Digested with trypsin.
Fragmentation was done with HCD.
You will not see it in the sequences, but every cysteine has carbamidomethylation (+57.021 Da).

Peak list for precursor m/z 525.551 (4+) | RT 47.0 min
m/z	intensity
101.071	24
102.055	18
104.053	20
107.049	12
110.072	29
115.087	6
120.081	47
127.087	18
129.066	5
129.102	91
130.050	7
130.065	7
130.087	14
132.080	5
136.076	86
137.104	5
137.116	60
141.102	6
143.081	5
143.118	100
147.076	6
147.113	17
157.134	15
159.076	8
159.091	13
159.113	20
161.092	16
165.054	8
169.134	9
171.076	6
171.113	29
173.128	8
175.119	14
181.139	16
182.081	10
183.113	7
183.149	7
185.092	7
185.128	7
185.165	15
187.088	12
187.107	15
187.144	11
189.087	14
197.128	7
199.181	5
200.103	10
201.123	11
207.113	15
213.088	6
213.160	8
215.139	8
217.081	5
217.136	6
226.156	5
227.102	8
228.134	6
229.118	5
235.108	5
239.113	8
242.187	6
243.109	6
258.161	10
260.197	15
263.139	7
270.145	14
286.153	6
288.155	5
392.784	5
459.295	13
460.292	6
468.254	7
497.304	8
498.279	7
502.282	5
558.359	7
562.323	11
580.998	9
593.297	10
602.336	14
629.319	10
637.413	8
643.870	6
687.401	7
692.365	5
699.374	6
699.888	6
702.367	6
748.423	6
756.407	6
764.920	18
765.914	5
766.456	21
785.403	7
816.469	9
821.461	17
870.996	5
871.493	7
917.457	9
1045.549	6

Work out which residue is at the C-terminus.
Lysine, written K.

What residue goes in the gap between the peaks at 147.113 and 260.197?
It works out to 113.084, which fits leucine or isoleucine (L/I) (residue mass 113.084).

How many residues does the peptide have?
The peptide has 19 residues.

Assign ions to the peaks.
{"147.113": "y1 +K", "260.197": "y2 +L", "459.295": "y4 +AQ", "558.359": "y5 +V", "687.401": "y6 +E", "917.457": "y8 +DD", "1045.549": "y9 +K", "643.870": "y11++ +KL", "764.920": "y13++ +NQ", "821.461": "y14++ +I", "870.996": "y15++ +V", "580.998": "y15+++", "171.113": "b2 +GL", "129.102": "y1-H2O", "130.087": "y1-NH3", "242.187": "y2-H2O", "785.403": "y7-NH3", "756.407": "y13-NH3++", "143.118": "a2", "270.145": "int TSV-H2O", "288.155": "int TSV", "101.071": "imm. Q", "102.055": "imm. E", "871.493": "y15++ 13C"}

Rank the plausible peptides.
GLTSVINQKLKDDEVAQLK
How sure: 99%

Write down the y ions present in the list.
y1, y2, y4, y5, y6, y8, y9, y11, y13, y14 and y15.

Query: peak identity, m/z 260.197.
The annotation at m/z 260.197 is y2, which stands for the last 2 residues (LK), charge 1+.

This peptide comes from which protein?
L-lactate dehydrogenase B chain (LDHB, P07195), residues 300 to 318.

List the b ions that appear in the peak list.
b2.